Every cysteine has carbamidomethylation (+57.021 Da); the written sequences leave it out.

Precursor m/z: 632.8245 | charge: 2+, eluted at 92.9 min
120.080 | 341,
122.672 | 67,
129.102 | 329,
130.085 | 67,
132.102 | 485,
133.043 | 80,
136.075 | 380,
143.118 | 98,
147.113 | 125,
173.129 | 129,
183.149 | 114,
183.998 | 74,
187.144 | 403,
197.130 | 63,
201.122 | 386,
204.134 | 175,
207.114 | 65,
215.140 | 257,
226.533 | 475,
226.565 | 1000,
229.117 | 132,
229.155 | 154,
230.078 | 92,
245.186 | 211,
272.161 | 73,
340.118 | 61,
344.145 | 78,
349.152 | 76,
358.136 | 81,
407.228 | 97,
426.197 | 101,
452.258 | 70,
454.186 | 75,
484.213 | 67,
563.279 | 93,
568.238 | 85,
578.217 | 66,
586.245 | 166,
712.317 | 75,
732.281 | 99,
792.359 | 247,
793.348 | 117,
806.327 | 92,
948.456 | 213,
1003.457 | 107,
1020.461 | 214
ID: TLGYQNDIDIL (0.80) or TLGYQNDLDIL (0.15)
Fragment assignments, assuming the first: 132.102 y1 | 136.075 imm(Y) | 187.144 a2 | 197.130 b2-H2O | 215.140 b2 | 245.186 y2 | 272.161 b3 | 344.145 internal DID | 349.152 internal GYQ | 358.136 internal QND | 563.279 b5 | 792.359 b7 | 1020.461 b9

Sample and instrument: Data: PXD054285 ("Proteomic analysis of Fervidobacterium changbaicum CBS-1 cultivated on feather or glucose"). The sample derives from Fervidobacterium changbaicum. Bead-beating protein extraction, short SDS-PAGE migration, single band excision, cysteine alkylation, trypsin digestion; Exploris 480 data-dependent acquisition, label-free spectral counting. Recorded for this sample: strain: CBS-1; genome: CP026721. Digestion of the proteins employed trypsin. The instrument was Orbitrap Exploris 480.